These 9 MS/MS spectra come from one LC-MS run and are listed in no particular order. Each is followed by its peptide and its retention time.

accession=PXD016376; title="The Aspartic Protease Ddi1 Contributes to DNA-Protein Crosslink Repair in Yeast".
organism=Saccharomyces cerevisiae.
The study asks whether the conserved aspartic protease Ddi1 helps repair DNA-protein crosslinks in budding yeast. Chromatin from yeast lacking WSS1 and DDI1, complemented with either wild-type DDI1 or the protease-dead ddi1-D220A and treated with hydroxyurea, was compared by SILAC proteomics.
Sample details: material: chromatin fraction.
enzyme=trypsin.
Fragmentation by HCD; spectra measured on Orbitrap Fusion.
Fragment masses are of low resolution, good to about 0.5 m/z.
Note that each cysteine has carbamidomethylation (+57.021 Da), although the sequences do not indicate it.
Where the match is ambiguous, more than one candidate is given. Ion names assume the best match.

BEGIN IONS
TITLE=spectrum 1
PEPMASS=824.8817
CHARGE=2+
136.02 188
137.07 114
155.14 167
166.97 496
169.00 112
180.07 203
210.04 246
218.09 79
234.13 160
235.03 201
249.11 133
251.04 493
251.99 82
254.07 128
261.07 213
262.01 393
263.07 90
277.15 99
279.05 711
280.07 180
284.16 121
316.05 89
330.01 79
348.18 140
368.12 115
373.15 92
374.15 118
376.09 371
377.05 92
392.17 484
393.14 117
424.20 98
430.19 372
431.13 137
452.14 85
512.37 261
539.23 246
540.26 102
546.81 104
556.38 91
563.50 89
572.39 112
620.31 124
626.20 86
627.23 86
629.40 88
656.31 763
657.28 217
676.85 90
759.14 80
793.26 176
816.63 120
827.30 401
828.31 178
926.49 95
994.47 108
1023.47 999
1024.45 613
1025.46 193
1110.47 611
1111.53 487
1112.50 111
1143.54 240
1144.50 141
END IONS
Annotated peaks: 1023.47 [y(10)] | 656.31 [y(6)] | 279.05 [b(2)] | 1024.45 [y(10)+i] | 1110.47 [y(11)] | 251.04 [a(2)] | 1111.53 [y(11)+i] | 392.17 [b(3)] | 827.30 [y(8)] | 430.19 [y(4)] | 512.37 [y(10)^2] | 539.23 [b(4)] | 657.28 [y(6)+i] | 261.07 [b(2)-H2O] | 136.02 [imm Y] | 828.31 [y(8)+i] | 431.13 [y(4)+i] | 374.15 [b(3)-H2O] | 393.14 [b(3)+i] | 540.26 [b(4)+i] | 926.49 [y(9)] | 373.15 [y(3)] | 629.40 [y(12)^2] | 626.20 [b(5)]
Proposed peptide: DYIM[Oxidation]SPVGNPEGPEK 99%
Eluted at 42.8 min

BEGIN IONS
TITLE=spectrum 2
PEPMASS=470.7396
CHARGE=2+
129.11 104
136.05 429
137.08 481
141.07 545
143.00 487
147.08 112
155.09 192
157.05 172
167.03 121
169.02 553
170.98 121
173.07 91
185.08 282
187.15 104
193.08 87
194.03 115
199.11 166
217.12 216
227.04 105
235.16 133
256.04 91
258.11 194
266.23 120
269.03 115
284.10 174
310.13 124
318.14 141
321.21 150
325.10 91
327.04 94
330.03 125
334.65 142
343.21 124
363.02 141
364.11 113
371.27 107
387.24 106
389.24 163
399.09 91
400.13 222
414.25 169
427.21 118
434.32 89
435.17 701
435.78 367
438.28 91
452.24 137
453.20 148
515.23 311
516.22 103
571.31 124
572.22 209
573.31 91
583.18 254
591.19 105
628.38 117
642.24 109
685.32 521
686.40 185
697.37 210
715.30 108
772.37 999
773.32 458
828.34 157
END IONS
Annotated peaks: 772.37 [y(7)] | 435.17 [y(8)^2] | 169.02 [b(2)] | 141.07 [a(2)] | 685.32 [y(6)] | 773.32 [y(7)+i] | 515.23 [y(4)] | 185.08 [y(1)] | 400.13 [y(3)] | 258.11 [y(4)^2] | 686.40 [y(6)+i] | 343.21 [y(6)^2] | 628.38 [y(5)] | 516.22 [y(4)+i] | 256.04 [b(3)]
Proposed peptide: APSGLDQSR[Label:13C(6)15N(4)] 99%
Eluted at 13.9 min

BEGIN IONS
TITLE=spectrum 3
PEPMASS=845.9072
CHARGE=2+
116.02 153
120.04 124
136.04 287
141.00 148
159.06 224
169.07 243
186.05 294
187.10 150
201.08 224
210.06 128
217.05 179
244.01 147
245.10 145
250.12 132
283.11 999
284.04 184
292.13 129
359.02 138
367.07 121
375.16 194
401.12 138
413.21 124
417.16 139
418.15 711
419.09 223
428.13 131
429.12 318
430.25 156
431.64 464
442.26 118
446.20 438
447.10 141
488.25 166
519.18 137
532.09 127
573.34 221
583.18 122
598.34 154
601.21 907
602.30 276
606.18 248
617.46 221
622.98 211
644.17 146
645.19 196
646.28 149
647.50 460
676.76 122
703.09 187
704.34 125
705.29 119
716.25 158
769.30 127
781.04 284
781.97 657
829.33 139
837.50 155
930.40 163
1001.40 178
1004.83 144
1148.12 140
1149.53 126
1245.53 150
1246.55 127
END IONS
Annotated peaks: 283.11 [b(3)] | 601.21 [y(5)] | 418.15 [a(4)] | 446.20 [b(4)] | 429.12 [b(4)-NH3] | 136.04 [imm Y] | 602.30 [y(5)+i] | 169.07 [b(2)] | 375.16 [y(3)] | 1001.40 [y(9)] | 930.40 [y(8)] | 716.25 [y(6)] | 1245.53 [y(11)] | 141.00 [a(2)] | 447.10 [b(4)+i] | 829.33 [y(7)] | 428.13 [b(4)-H2O] | 1246.55 [y(11)+i] | 120.04 [imm F]
Proposed peptide: PANYPFATIDPEEAR 99%
Eluted at 52.6 min

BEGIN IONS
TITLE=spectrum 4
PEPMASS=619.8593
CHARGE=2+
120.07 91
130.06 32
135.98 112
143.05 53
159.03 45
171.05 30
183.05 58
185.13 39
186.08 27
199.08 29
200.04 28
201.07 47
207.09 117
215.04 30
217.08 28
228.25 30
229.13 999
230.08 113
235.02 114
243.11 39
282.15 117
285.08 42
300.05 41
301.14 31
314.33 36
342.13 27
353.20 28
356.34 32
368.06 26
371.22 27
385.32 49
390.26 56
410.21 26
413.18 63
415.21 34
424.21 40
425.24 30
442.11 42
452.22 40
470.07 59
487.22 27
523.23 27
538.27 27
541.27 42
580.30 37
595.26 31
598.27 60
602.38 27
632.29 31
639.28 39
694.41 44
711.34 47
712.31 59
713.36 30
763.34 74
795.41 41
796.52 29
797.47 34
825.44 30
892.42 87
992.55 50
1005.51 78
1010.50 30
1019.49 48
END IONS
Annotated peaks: 229.13 [y(2)] | 282.15 [b(3)-H2O] | 413.18 [b(4)] | 598.27 [b(7)] | 712.31 [b(9)] | 183.05 [b(2)-H2O] | 992.55 [b(12)-H2O] | 201.07 [b(2)] | 694.41 [b(9)-H2O] | 541.27 [b(6)] | 300.05 [b(3)] | 452.22 [b(5)-H2O] | 580.30 [b(7)-H2O] | 1010.50 [b(12)] | 825.44 [b(10)] | 713.36 [b(9)+i] | 523.23 [b(6)-H2O]
Proposed peptide: VTVLGAGGGIGQPL 99%
Eluted at 60.4 min

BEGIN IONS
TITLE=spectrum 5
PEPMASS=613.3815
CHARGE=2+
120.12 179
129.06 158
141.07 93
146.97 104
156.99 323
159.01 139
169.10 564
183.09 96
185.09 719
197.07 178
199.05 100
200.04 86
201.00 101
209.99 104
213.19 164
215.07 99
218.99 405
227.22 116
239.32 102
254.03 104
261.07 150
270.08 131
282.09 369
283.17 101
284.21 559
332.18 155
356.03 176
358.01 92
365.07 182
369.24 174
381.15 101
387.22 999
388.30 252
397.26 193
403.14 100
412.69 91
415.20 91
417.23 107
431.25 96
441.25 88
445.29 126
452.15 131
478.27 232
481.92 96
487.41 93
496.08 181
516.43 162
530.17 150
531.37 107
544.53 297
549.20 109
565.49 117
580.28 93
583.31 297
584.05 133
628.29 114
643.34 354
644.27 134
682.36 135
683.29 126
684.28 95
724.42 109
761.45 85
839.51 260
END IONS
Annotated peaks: 387.22 [y(4)] | 185.09 [b(2)] | 284.21 [b(3)] | 218.99 [y(2)] | 643.34 [b(6)] | 156.99 [a(2)] | 583.31 [y(6)] | 839.51 [b(8)] | 388.30 [y(4)+i] | 397.26 [b(4)] | 120.12 [imm F] | 369.24 [a(4)] | 682.36 [y(7)] | 644.27 [b(6)+i]
Proposed peptide: ALVLFVPVPALS 99%
Eluted at 77.3 min

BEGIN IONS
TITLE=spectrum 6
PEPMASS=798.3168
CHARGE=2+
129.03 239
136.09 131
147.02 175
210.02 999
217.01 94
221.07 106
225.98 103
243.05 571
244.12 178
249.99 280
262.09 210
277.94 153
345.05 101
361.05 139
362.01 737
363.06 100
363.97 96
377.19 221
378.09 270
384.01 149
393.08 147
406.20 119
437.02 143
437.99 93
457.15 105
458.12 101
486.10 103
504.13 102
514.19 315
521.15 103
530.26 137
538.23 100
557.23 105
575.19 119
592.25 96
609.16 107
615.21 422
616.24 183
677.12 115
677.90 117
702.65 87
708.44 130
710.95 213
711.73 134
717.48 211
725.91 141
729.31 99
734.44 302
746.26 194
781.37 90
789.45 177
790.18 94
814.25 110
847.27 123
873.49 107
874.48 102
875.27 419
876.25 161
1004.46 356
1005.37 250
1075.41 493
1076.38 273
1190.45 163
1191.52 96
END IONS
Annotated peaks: 243.05 [b(3)] | 1075.41 [y(9)] | 615.21 [y(5)] | 875.27 [y(7)] | 1004.46 [y(8)] | 514.19 [y(4)] | 734.44 [y(12)^2] | 1076.38 [y(9)+i] | 378.09 [a(4)] | 1005.37 [y(8)+i] | 129.03 [b(2)] | 377.19 [y(3)] | 262.09 [y(2)] | 746.26 [y(6)] | 616.24 [y(5)+i] | 789.45 [p-H2O^2] | 147.02 [y(1)] | 1190.45 [y(10)] | 876.25 [y(7)+i] | 136.09 [imm Y] | 575.19 [b(6)-NH3] | 406.20 [b(4)] | 225.98 [b(3)-NH3] | 521.15 [b(5)] | 504.13 [b(5)-NH3] | 538.23 [y(9)^2] | 592.25 [b(6)] | 1191.52 [y(10)+i]
Proposed peptide: GANYDAEEMTHDDK 99%
Eluted at 23.2 min

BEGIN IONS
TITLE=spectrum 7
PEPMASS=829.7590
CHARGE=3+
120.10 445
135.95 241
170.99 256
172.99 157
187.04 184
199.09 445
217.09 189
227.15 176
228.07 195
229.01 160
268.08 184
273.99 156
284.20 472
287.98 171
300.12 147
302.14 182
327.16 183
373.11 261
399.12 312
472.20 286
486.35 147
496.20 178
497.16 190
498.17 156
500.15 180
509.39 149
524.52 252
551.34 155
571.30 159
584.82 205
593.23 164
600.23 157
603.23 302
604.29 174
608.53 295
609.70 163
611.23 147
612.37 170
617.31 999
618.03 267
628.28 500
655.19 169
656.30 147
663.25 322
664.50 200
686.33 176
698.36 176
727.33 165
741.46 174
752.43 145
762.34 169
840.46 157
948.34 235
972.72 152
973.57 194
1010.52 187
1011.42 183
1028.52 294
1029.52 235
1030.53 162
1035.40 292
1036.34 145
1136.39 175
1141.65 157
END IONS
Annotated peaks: 617.31 [y(11)^2] | 628.28 [b(6)] | 284.20 [b(3)-H2O] | 663.25 [y(5)] | 399.12 [y(3)] | 1028.52 [b(10)] | 1035.40 [y(9)] | 170.99 [b(2)-H2O] | 135.95 [imm Y] | 948.34 [y(8)] | 1029.52 [b(10)+i] | 1010.52 [b(10)-H2O] | 302.14 [b(3)] | 500.15 [y(4)] | 1136.39 [y(10)] | 741.46 [b(7)] | 762.34 [y(6)] | 571.30 [b(11)^2] | 1141.65 [b(11)] | 1036.34 [y(9)+i]
Proposed peptide: STLINVLTGELLPTSGEVYTHEN 99%
Eluted at 73.9 min

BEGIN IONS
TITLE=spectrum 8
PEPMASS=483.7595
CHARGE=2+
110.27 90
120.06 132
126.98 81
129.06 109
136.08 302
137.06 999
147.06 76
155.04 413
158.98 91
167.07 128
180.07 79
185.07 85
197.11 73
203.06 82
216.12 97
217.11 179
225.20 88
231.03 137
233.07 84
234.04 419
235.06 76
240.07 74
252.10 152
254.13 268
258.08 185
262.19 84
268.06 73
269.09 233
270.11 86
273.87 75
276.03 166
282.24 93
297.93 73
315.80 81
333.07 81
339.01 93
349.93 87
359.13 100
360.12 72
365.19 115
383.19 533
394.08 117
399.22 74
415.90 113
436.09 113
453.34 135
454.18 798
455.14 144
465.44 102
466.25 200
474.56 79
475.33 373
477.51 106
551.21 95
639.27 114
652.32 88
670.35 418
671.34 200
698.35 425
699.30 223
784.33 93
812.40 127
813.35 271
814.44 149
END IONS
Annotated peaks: 137.06 [y(1)-H2O] | 454.18 [b(4)] | 383.19 [b(3)] | 698.35 [b(6)] | 155.04 [y(1)] | 269.09 [y(2)] | 699.30 [y(6)] | 252.10 [y(2)-NH3] | 455.14 [b(4)+i] | 120.06 [imm F] | 812.40 [b(7)] | 365.19 [b(3)-H2O] | 436.09 [b(4)-H2O] | 551.21 [b(5)] | 399.22 [y(3)-NH3] | 240.07 [a(2)] | 268.06 [b(2)]
Proposed peptide: R[Label:13C(6)15N(4)]TDAPFNK[Label:13C(6)15N(2)] 99%
Eluted at 9.6 min

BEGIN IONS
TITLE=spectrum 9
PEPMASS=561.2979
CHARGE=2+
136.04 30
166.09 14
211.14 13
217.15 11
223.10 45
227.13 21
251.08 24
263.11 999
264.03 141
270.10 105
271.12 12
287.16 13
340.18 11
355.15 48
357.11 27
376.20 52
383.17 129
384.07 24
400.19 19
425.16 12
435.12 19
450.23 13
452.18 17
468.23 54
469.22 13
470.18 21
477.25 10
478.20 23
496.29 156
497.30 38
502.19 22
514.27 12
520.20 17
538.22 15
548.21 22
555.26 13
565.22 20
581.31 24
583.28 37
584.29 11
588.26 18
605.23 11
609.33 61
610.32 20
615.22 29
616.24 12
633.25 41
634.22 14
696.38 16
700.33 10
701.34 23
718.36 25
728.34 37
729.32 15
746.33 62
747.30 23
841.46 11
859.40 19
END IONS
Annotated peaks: 263.11 [y(2)] | 746.33 [b(7)] | 376.20 [y(3)] | 223.10 [a(2)] | 633.25 [b(6)] | 728.34 [b(7)-H2O] | 615.22 [b(6)-H2O] | 718.36 [a(7)] | 251.08 [b(2)] | 747.30 [b(7)+i] | 502.19 [b(5)-H2O] | 729.32 [b(7)-H2O+i] | 634.22 [b(6)+i] | 616.24 [b(6)-H2O+i]
Proposed peptide: YSPGDLIIPF 99%
Eluted at 76.9 min